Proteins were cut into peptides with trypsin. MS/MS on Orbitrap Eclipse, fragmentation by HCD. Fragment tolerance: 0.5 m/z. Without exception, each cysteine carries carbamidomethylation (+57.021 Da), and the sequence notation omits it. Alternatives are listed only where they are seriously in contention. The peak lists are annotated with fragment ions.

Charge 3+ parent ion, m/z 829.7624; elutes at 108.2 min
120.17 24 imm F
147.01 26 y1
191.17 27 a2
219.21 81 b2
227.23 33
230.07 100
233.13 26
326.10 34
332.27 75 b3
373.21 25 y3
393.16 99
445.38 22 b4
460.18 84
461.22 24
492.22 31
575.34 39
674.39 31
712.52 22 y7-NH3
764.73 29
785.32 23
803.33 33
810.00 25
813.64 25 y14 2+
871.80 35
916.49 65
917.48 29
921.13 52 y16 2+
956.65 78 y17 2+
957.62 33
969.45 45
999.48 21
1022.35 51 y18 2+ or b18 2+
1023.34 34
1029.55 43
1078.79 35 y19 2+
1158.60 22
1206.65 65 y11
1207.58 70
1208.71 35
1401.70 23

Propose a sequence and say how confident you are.
AFLLMASQYQQPHENDVAALLK - 99%

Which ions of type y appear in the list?
y1, y3, y11, y14, y16, y17 and y19.

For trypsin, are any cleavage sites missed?
None.